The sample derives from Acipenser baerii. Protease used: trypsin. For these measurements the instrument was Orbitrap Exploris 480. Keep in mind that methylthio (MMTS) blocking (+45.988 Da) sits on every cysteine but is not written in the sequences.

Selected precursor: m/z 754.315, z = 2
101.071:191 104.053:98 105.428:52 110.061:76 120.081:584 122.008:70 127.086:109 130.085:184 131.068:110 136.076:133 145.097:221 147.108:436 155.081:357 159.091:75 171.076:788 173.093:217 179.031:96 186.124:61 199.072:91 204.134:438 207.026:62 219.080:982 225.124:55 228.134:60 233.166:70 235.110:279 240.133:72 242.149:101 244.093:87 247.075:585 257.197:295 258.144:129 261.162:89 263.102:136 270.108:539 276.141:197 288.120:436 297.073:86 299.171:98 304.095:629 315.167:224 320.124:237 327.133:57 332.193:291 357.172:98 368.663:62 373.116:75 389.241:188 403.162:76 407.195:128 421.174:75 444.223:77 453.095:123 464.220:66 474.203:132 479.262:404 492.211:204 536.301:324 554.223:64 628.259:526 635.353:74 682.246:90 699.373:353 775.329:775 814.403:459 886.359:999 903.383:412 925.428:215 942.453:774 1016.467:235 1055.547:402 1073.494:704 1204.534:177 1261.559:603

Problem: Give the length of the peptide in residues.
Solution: Peptide length = 12 residues.

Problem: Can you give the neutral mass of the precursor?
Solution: It is 1506.615 Da, since (m/z − 1.00728) × 2 gives that value.

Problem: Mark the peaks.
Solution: 389.241: y3 | 536.301: y4 | 699.373: y5 | 814.403: y6 | 942.453: y7 | 1055.547: y8 | 1204.534: y9 | 1261.559: y10 | 247.075: b2 | 304.095: b3 | 453.095: b4 | 130.085: y1-NH3 | 258.144: y2-H2O | 925.428: y7-NH3 | 219.080: a2 | 554.223: int(QDYF) | 101.071: Imm-Q | 104.053: Imm-M | 120.081: Imm-F | 136.076: Imm-Y

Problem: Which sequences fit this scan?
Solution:
1. DMGCIQDYFLEK [99%]
Likely also present: ATDFGIQFCFQGK, 2+, precursor 754.34. Ions: 173.093: b2 | 204.134: y2 | 288.120: b3 | 332.193: y3 | 479.262: y4 | 492.211: b5 | 628.259: y5 | 775.329: y6 | 903.383: y7 | 1016.467: y8 | 1073.494: y9